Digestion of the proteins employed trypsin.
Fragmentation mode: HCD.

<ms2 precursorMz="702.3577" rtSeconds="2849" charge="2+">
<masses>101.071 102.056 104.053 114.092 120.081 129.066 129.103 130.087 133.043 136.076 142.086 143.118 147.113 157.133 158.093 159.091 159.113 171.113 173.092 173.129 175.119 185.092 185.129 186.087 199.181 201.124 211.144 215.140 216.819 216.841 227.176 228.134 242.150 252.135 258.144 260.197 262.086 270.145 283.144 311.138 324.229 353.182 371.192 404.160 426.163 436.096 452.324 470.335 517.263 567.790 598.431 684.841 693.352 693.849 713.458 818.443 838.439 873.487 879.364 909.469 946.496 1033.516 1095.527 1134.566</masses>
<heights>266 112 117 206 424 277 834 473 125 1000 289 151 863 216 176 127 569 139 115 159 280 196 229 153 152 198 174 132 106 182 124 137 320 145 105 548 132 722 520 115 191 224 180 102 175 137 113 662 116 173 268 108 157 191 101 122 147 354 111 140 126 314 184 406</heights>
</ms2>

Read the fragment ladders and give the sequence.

In neutral form, the 2+ precursor at m/z 702.3577 has a mass of 1402.701 Da.

y ions: C-terminus first, starting mass water plus a proton (19.018):
y1 147.113: +128.095 = K
y2 260.197: +113.084 = L/I
y4 470.335: +210.138 = possibly L/I + P
y5 598.431: +128.096 = K
y6 713.458: +115.027 = D
y7 873.487: +160.029 = C(+57.02)
y8 1033.516: +160.029 = C(+57.02)
y9 1134.566: +101.050 = T
Remainder from the last y ion to MH+: 269.14 = a gap that this step does not resolve

b ladder as read from the N-terminus, with a proton (1.007) as the base:
b1 142.086: +141.079 = L/I with the terminal +27.99
b2 270.145: +128.059 = Q
b3 371.192: +101.047 = T

That gives [Formyl]-LQTC[Carbamidomethyl]C[Carbamidomethyl]DK<210.138>LK; these steps do not settle the rest. I and L are not distinguished.

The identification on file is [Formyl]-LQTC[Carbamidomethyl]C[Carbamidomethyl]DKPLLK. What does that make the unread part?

PL accounts for the 210.138 gap (calc. 210.137).
Peptide mass: 1402.695 Da (calculated).

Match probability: 90%
Fragment matches: 147.11 y1 | 260.20 y2 | 470.34 y4 | 598.43 y5 | 713.46 y6 | 873.49 y7 | 1033.52 y8 | 517.26 y8++ | 1134.57 y9 | 567.79 y9++ | 142.09 b1 | 270.15 b2 | 371.19 b3 | 129.10 y1-H2O | 130.09 y1-NH3 | 452.32 y4-H2O | 252.14 b2-H2O | 353.18 b3-H2O | 114.09 a1 | 242.15 a2 | 693.35 precursor-H2O++ | 693.85 precursor-NH3++ | 199.18 int. LL-CO | 211.14 int. PL | 227.18 int. LL | 262.09 int. TC[Carbamidomethyl] | 324.23 int. PLL | 404.16 int. C[Carbamidomethyl]DK | 436.10 int. C[Carbamidomethyl]C[Carbamidomethyl]D | 101.07 imm(Q) | 133.04 imm(C(cam))